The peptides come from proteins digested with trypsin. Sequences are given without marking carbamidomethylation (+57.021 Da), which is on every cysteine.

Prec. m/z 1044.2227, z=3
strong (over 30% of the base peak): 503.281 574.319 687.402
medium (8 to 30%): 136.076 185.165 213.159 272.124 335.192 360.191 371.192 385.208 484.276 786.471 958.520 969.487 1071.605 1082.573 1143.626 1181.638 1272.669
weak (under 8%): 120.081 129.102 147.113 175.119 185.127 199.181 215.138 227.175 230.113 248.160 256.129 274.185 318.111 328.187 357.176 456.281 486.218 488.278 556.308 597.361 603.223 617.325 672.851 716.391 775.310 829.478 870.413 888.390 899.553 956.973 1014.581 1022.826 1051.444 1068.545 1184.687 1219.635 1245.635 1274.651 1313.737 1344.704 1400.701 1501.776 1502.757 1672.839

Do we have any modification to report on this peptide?
Modifications to report: none.

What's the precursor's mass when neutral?
First m/z − 1.00728, then × 3: 3129.646 Da.

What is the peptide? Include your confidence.
- VIDGVIQDEIVYLTATQEEDLVIAPASTK (85%)
- VVDGIIQDEIVYLTATQEEDLVIAPASTK (10%)
More than one sequence is compatible with the scan.

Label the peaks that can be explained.
129.102 y1-H2O | 136.076 immonium Y | 147.113 y1 | 185.127 internal-IA | 185.165 a2 | 213.159 b2 | 215.138 internal-LT | 230.113 internal-TQ | 248.160 y2 | 256.129 internal-PAS | 272.124 internal-DGV | 328.187 b3 | 335.192 y3 | 357.176 internal-IQD | 385.208 b4 | 456.281 a5 | 484.276 b5 | 486.218 internal-IQDE | 503.281 y5 | 556.308 y6-H2O | 574.319 y6 | 597.361 b6 | 687.402 y7 | 786.471 y8 | 899.553 y9 | 969.487 b9 | 1014.581 y10 | 1082.573 b10 | 1143.626 y11 | 1181.638 b11 | 1272.669 y12 | 1344.704 b12 | 1501.776 y14

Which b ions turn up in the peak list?
b2, b3, b4, b5, b6, b9, b10, b11 and b12.

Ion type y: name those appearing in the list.
y1, y2, y3, y5, y6, y7, y8, y9, y10, y11, y12 and y14.